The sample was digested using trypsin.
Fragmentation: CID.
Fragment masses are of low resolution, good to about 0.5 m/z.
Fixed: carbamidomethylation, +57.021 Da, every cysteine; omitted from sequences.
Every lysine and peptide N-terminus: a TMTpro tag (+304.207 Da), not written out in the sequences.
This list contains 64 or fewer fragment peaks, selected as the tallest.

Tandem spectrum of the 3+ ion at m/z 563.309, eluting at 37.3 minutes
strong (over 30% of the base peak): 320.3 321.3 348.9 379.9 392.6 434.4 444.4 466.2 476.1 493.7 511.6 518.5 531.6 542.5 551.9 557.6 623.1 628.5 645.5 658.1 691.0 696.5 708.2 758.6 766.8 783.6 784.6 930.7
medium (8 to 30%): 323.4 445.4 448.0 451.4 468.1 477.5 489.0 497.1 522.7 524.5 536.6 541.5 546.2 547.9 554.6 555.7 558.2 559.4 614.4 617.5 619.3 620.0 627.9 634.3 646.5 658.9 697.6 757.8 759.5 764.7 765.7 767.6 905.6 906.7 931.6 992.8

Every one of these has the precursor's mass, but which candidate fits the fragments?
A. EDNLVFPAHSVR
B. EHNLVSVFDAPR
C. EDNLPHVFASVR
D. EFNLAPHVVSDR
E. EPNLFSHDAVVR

Which one? E, EPNLFSHDAVVR. Compare the matched b and y ions: 4 for A, 6 for B, 6 for C, 7 for D and 20 for E.

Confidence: almost certain, 99%
Fragment annotation:
444.4  y4
696.5  y6
348.9  y6^2
783.6  y7
392.6  y7^2
930.7  y8
466.2  y8^2
522.7  y9^2
627.9  y11^2
434.4  b1
531.6  b2
645.5  b3
758.6  b4
905.6  b5
992.8  b6
497.1  b6^2
623.1  b8^2
708.2  b10^2
757.8  b11^2
541.5  y5-H2O
617.5  a3
557.6  parent-H2O^3
445.4  y4 M+1
646.5  b3 M+1
697.6  y6 M+1
759.5  b4 M+1
784.6  y7 M+1
906.7  b5 M+1
931.6  y8 M+1